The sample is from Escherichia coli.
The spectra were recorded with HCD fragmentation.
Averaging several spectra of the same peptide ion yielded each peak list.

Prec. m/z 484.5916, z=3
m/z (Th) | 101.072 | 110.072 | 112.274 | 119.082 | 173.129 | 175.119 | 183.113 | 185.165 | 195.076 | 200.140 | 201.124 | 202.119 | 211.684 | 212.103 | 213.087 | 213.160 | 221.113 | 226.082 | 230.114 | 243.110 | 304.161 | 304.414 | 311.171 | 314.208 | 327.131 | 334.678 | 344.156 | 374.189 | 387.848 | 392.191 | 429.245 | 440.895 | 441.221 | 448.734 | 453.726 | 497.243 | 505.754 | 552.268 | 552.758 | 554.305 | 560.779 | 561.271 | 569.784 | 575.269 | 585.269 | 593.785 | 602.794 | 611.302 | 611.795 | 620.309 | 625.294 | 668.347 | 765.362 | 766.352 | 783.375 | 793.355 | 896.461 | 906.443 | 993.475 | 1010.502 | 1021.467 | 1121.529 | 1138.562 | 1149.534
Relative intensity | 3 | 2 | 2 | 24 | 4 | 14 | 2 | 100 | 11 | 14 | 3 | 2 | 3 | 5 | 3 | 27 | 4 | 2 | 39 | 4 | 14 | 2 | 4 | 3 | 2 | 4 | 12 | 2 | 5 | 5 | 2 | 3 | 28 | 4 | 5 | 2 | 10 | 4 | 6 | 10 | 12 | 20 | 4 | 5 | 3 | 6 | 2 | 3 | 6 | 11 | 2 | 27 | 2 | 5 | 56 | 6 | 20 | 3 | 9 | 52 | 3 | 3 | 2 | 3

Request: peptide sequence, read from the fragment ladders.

Precursor (3+) at m/z 484.5916: neutral mass 1450.753 Da.

y ions, from the C-terminus, starting at water plus a proton (19.018):
y1 175.119: +156.101 = R
y2 304.161: +129.042 = E
y3 441.221: +137.060 = H
y4 554.305: +113.084 = L/I
y5 668.347: +114.042 = N
y6 783.375: +115.028 = D
y7 896.461: +113.086 = L/I
y8 1010.502: +114.041 = N
y9 1138.562: +128.060 = Q
From the last y ion to the whole peptide (MH+): 313.20 = an unread stretch

Reading from the N-terminal end, the b series starts at a proton (1.007):
b2 213.160: +212.153 = a gap (could be L/I + V, in either order)
b3 314.208: +101.048 = T

Putting the steps together: [212.153]TQNLDNLHER. This is not a full sequence. Each L may be isoleucine.

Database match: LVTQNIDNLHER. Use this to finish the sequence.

212.153 = LV (calculated 212.152)
Its calculated mass is 1450.753 Da, and the precursor gives 1450.753.

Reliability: firm, 99%
Fragment annotation: y1 (175.119), y2 (304.161), y3 (441.221), y3++ (221.113), y4 (554.305), y5 (668.347), y5++ (334.678), y6 (783.375), y6++ (392.191), y7 (896.461), y7++ (448.734), y8 (1010.502), y8++ (505.754), y9 (1138.562), y9++ (569.784), y10++ (620.309), b2 (213.160), b3 (314.208), y6-H2O (765.362), y6-NH3 (766.352), y8-NH3 (993.475), y8-NH3++ (497.243), y9-NH3 (1121.529), y9-H2O++ (560.779), y9-NH3++ (561.271), y10-H2O++ (611.302), y10-NH3++ (611.795), a2 (185.165), int(VT-CO) (173.129), int(VT-H2O) (183.113), int(VT) (201.124), int(TQ-CO) (202.119), int(TQ-H2O) (212.103), int(TQ) (230.114), int(QN) (243.110), int(TQN) (344.156), Q immonium (101.072), H immonium (110.072)